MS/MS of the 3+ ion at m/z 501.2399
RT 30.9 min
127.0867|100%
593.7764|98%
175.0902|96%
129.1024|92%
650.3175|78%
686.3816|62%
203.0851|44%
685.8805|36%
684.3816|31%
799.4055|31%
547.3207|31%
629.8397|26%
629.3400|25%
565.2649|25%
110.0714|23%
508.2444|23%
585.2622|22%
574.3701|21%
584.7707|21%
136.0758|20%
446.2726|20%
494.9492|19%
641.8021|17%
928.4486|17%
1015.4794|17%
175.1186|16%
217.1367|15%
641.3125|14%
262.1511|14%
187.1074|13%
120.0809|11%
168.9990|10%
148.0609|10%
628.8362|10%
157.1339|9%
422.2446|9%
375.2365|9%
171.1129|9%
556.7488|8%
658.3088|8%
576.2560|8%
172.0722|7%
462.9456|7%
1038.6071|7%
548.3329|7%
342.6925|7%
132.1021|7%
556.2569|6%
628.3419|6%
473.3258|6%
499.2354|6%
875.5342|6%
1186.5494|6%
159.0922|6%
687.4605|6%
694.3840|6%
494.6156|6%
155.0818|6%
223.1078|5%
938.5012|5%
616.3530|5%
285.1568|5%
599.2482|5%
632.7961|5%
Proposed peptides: {"AMLGNSEDHTALSR": 0.99}
PTMs: none
Calculated monoisotopic mass: 1500.6991 Da
Bonds covered: 12 of 13
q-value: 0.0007
Source protein: Sorting nexin-2 (SNX2, O60749)
Location: 349-362
Residues whose order the peaks leave open: A1-M2
Interpreted peaks: 593.7764 = y11^2; 175.0902 = a2; 650.3175 = y12^2; 203.0851 = b2; 684.3816 = y6; 799.4055 = y7; 547.3207 = y5; 565.2649 = y10^2; 110.0714 = immonium H; 508.2444 = y9^2; 585.2622 = y11-NH3^2; 584.7707 = y11-H2O^2; 446.2726 = y4; 641.8021 = y12-NH3^2; 928.4486 = y8; 1015.4794 = y9; 175.1186 = y1; 641.3125 = y12-H2O^2; 262.1511 = y2; 375.2365 = y3; 171.1129 = internal LG; 556.7488 = y10-NH3^2; 172.0722 = internal GN; 342.6925 = y6^2; 556.2569 = b6-H2O; 499.2354 = y9-H2O^2; 1186.5494 = y11; 285.1568 = internal LGN

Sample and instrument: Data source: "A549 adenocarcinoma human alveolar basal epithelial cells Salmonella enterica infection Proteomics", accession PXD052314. Organisms in this study: Escherichia coli and Homo sapiens. Experimental condition: strain: A549; material: cells. Protease: none. Fragmentation by HCD; spectra measured on Orbitrap Exploris 480.